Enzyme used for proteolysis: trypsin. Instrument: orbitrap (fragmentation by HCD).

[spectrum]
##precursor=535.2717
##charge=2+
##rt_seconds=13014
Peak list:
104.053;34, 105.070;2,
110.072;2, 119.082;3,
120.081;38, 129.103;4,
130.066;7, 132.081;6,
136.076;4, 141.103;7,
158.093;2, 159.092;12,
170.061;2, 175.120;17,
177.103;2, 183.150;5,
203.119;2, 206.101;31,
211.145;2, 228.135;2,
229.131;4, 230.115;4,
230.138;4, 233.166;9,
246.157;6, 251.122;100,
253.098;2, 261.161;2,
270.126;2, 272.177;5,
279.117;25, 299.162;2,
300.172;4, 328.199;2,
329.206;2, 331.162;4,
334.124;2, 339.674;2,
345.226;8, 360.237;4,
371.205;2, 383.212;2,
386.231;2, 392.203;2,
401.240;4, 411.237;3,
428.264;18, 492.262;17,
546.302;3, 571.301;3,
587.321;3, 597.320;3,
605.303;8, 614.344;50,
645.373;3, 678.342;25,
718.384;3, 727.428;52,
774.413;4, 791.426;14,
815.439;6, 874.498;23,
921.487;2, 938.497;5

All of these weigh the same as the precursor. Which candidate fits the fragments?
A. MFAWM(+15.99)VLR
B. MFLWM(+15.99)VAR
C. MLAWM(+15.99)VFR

Candidate B. Compare the matched b and y ions: 4 for A, 10 for B and 2 for C.

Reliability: firm
Fragment ions: 175.120 is y1, 246.157 is y2, 345.226 is y3, 492.262 is y4, 678.342 is y5, 339.674 is y5²⁺, 791.426 is y6, 938.497 is y7, 279.117 is b2, 392.203 is b3, 158.093 is y1-NH3, 229.131 is y2-NH3, 328.199 is y3-NH3, 428.264 is y4-CH4SO, 614.344 is y5-CH4SO, 331.162 is y5-NH3²⁺, 727.428 is y6-CH4SO, 874.498 is y7-CH4SO, 251.122 is a2, 233.166 is FL-CO internal, 261.161 is FL internal, 272.177 is LW-CO internal, 300.172 is LW internal, 334.124 is WM(+15.99) internal, 104.053 is imm. M, 120.081 is imm. F, 159.092 is imm. W
Further peaks fit a co-eluting peptide: TQLINLFEVADGKR (3+), giving 230.115 is b2, 360.237 is y3, 546.302 is y5, 645.373 is y6, 774.413 is y7, 921.487 is y8